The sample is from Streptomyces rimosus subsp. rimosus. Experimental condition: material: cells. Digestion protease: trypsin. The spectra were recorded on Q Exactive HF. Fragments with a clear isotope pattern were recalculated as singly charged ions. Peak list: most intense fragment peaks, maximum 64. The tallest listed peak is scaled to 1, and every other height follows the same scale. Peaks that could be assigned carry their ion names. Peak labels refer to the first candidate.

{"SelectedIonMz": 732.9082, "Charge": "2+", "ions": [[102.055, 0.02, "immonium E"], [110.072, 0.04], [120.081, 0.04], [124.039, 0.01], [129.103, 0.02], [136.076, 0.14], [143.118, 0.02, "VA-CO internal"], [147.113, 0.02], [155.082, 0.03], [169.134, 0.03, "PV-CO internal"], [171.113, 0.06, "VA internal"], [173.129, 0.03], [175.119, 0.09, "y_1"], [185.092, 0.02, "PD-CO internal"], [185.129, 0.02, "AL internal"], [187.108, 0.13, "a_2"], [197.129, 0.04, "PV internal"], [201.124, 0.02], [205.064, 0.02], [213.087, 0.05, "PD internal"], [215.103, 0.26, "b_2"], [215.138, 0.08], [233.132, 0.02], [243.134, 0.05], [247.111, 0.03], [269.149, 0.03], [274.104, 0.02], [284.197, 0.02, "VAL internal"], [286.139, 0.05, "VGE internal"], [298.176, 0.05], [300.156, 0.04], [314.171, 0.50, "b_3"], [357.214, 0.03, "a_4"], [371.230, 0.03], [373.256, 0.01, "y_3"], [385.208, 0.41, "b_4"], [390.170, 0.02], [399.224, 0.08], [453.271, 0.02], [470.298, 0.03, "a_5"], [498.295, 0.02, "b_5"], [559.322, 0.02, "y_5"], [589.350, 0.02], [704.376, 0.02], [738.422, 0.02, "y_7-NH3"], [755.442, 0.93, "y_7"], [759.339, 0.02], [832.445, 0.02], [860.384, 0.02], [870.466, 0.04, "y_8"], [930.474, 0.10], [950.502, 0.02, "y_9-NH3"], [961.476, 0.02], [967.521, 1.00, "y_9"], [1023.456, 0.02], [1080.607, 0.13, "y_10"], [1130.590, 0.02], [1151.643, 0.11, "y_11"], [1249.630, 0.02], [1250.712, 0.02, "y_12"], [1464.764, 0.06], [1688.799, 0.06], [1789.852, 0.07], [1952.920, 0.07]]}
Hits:
- DVVALPDPVGEVVR	high
Formula: C65H109N17O21; Share of listed intensity explained: 75%; Bonds covered: 9 of 13; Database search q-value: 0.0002; Source protein: Gamma-glutamyl phosphate reductase (proA3, A0ABY3ZBM5); Taxon: Streptomyces rimosus; Order taken from the database: D1-V2, P8-V9, G10-E11